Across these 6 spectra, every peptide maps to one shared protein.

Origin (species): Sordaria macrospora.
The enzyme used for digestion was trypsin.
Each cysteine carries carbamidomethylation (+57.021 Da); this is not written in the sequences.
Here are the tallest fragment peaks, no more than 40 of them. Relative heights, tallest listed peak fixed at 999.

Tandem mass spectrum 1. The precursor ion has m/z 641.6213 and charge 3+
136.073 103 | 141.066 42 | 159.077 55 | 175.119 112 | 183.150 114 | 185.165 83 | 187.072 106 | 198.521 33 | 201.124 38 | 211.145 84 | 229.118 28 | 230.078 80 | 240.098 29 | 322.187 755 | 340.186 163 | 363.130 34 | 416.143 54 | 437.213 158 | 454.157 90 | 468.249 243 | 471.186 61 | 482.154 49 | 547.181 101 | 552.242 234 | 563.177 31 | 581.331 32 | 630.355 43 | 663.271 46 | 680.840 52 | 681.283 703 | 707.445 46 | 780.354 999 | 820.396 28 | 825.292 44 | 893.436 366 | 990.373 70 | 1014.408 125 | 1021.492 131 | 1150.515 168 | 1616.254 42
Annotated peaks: {"y1 +R": 175.12, "y2 +F": 322.19, "y3 +D": 437.21, "y4 +D": 552.24, "y5 +E": 681.28, "y6 +V": 780.35, "y7 +I": 893.44, "y8 +Q": 1021.49, "y11++ +PLE": 680.84, "b2 +GE": 187.07, "b4 +ND": 416.14, "b5 +M[Oxidation]": 563.18, "y5-H2O": 663.27, "a2": 159.08, "int PL-CO": 183.15, "int VE-CO": 201.12, "int PL": 211.15, "int VE": 229.12, "int ND": 230.08, "int PLE": 340.19, "int PLEQI": 581.33}
Best candidate: GENDM[Oxidation]PLEQIVEDDFR (0.99)

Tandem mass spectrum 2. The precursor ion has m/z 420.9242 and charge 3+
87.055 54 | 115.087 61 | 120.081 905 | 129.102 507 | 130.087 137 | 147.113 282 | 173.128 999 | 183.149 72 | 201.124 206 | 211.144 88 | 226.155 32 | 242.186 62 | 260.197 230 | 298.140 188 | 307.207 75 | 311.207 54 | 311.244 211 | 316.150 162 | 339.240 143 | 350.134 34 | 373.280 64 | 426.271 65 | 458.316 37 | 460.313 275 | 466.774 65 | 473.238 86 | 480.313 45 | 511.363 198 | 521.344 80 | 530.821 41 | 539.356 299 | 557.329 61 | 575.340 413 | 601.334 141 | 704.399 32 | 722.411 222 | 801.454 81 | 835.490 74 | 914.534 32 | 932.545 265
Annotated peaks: {"y1 +K": 147.11, "y2 +I": 260.20, "y3 +L": 373.28, "y4 +S": 460.31, "y5 +D": 575.34, "y6 +F": 722.41, "y7 +L": 835.49, "y8 +P": 932.55, "y8++": 466.77, "y9++ +K": 530.82, "b2 +SL": 201.12, "b4 +KP": 426.27, "b5 +L": 539.36, "b7 +FD": 801.45, "y1-H2O": 129.10, "y1-NH3": 130.09, "y2-H2O": 242.19, "y5-H2O": 557.33, "y6-H2O": 704.40, "y8-H2O": 914.53, "b3-H2O": 311.21, "b5-H2O": 521.34, "a2": 173.13, "a5": 511.36, "int PL-CO": 183.15, "int PL": 211.14, "int KP": 226.16, "int DSL-H2O": 298.14, "int DSL": 316.15, "int LKP": 339.24, "int FDS": 350.13, "int PLFD": 473.24, "Imm-F": 120.08}
Best candidate: SLKPLFDSLIK (0.99)

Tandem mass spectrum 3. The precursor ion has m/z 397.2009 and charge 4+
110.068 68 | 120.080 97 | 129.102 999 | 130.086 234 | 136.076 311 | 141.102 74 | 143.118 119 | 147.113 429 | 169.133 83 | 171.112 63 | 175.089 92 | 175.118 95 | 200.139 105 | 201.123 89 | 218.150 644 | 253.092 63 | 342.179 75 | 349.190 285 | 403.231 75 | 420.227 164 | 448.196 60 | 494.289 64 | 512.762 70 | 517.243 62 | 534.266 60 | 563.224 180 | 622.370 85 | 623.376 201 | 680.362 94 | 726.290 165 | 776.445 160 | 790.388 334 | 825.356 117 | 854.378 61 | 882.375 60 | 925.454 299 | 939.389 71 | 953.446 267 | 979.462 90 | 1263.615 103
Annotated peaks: {"y1 +K": 147.11, "y2 +A": 218.15, "y3 +M": 349.19, "y4 +A": 420.23, "y5 +N": 534.27, "b6": 790.39, "b7 +Y": 953.45, "y1-H2O": 129.10, "y1-NH3": 130.09, "y2-H2O": 200.14, "y2-NH3": 201.12, "y5-NH3": 517.24, "a7": 925.45, "int HD": 253.09, "int YFH": 448.20, "int YFHD": 563.22, "Imm-F": 120.08, "Imm-Y": 136.08}
Best candidate: VKYFHDYVNAMAK (0.99)

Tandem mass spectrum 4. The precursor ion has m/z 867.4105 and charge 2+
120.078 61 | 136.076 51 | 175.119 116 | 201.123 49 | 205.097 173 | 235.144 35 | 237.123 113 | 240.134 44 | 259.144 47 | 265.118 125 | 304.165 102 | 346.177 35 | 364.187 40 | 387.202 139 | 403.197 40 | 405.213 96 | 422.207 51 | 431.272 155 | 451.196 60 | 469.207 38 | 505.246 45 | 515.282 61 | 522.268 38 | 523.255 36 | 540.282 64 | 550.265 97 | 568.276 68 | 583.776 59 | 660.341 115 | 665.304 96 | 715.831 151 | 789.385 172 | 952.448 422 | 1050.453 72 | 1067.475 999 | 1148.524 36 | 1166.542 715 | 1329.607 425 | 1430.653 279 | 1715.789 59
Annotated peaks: {"y1 +R": 175.12, "y3 +QK": 431.27, "y5 +ND": 660.34, "y6 +E": 789.39, "y7 +Y": 952.45, "y8 +D": 1067.48, "y9 +V": 1166.54, "y9++": 583.78, "y10 +Y": 1329.61, "y10++": 665.30, "y11 +T": 1430.65, "y11++": 715.83, "b2 +FG": 205.10, "b3 +V": 304.17, "b4 +T": 405.21, "b5 +Y": 568.28, "y8-NH3": 1050.45, "y9-H2O": 1148.52, "b4-H2O": 387.20, "b5-H2O": 550.27, "a5": 540.28, "int VT": 201.12, "int TY-CO": 237.12, "int TY": 265.12, "int VTY-H2O": 346.18, "int VTY": 364.19, "Imm-Y": 136.08}
Best candidate: FGVTYVDYENDQKR (0.99)

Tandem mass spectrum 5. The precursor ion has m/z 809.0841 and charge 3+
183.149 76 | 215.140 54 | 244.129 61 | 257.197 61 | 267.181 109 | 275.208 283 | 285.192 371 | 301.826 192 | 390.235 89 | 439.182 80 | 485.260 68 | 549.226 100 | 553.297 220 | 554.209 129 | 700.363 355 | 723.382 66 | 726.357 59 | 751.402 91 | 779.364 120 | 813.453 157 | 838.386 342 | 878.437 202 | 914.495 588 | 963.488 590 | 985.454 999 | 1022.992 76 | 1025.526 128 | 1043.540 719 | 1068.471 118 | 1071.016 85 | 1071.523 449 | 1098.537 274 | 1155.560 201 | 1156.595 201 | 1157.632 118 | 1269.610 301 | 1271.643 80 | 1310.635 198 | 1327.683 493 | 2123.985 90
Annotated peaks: {"y2 +KK": 275.21, "y3 +D": 390.24, "y4 +Y": 553.30, "y5 +F": 700.36, "y6 +L": 813.45, "y7 +T": 914.50, "y8 +E": 1043.54, "y11 +GNL": 1327.68, "y18++": 1071.02, "b3 +KGV": 285.19, "b8": 838.39, "b9 +F": 985.45, "b10 +L": 1098.54, "b11 +G": 1155.56, "b12 +N": 1269.61, "y8-H2O": 1025.53, "y18-NH3": 2123.99, "b3-H2O": 267.18, "a3": 257.20, "int TL": 215.14, "int DK": 244.13, "int PPED": 439.18, "int PPEDD": 554.21}
Best candidate: KGVPPEDDFLGNLETLFYDKK (0.99)

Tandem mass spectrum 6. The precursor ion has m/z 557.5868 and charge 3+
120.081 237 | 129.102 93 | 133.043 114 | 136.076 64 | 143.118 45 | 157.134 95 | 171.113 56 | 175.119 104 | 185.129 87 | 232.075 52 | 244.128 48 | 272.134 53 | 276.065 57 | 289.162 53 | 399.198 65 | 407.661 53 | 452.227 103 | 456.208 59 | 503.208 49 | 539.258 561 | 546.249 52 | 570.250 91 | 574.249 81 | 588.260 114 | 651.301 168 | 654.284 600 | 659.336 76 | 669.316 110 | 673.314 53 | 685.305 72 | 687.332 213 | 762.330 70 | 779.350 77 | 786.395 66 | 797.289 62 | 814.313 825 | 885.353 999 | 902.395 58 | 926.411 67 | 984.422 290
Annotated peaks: {"y1 +R": 175.12, "y2 +N": 289.16, "y3 +Y": 452.23, "y4 +S": 539.26, "y5 +D": 654.28, "y6 +C": 814.31, "y6++": 407.66, "y7 +A": 885.35, "y8 +V": 984.42, "b2 +IA": 185.13, "b7": 588.26, "b8 +V": 687.33, "b9 +V": 786.40, "y2-NH3": 272.13, "y6-NH3": 797.29, "b7-H2O": 570.25, "b8-H2O": 669.32, "a2": 157.13, "a8": 659.34, "int VA-CO": 143.12, "int VA": 171.11, "int AC": 232.08, "int SGV": 244.13, "int CD": 276.07, "Imm-C(cam)": 133.04, "Imm-Y": 136.08}
Best candidate: IADGSSGVVACDSYNR (0.99)

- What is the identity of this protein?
  beta-glucosidase (SMACR_02293, A0A8S8ZHS7).

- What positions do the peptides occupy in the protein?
  IADGSSGVVACDSYNR (42-57), KGVPPEDDFLGNLETLFYDKK (317-337), GENDMPLEQIVEDDFR (384-399), VKYFHDYVNAMAK (400-412), FGVTYVDYENDQKR (443-456), SLKPLFDSLIK (464-474).

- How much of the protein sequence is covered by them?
  Residue count: 91 covered of 476 total (19%).